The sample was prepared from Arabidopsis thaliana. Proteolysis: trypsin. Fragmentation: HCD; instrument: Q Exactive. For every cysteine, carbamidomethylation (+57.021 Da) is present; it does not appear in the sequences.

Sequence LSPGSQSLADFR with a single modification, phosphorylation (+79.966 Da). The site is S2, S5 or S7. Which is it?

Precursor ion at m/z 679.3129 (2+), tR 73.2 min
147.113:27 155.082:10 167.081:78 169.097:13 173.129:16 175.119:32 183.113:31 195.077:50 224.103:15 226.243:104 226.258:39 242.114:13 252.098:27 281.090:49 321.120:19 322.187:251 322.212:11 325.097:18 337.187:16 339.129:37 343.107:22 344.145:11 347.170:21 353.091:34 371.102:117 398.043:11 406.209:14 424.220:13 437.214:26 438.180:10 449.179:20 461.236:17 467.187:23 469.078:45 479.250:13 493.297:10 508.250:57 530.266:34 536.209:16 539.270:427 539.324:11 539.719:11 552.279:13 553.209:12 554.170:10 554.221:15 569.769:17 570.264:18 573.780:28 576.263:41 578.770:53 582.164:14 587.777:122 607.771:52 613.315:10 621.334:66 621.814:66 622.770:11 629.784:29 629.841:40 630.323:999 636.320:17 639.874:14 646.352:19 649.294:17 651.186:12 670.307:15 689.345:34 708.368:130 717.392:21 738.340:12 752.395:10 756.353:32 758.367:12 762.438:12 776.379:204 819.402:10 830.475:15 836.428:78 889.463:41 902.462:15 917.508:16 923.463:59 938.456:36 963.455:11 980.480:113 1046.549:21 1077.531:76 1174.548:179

The position is S2, as in LS(ph)PGSQSLADFR. Agreement with y10++ at 539.270, y9 at 980.480 and y10 at 1077.531 is found for S2 but not for S5. Evidence: y10++ at 539.270, y6 at 708.368 and y9 at 980.480. Fits S2. Does not fit S7.

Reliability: 99%
Fragment ions:
y1 175.119
y2 322.187
y3 437.214
y4 508.250
y5 621.334
y6 708.368
y7 836.428
y8 923.463
y9 980.480
y10 1077.531
y10++ 539.270
y11++ 622.770
b2 281.090
y7-NH3 819.402
y9-NH3 963.455
y10-H2O++ 530.266
y11-H3PO4++ 573.780
b2-H3PO4 183.113
b4-H3PO4 337.187
b5-H3PO4 424.220
b6-H3PO4 552.279
b8-H3PO4 752.395
b10-H3PO4 938.456
precursor-H3PO4++ 630.323
precursor-H2O++ 670.307
internal-PG 155.082
internal-PGS-H2O 224.103
internal-PGS 242.114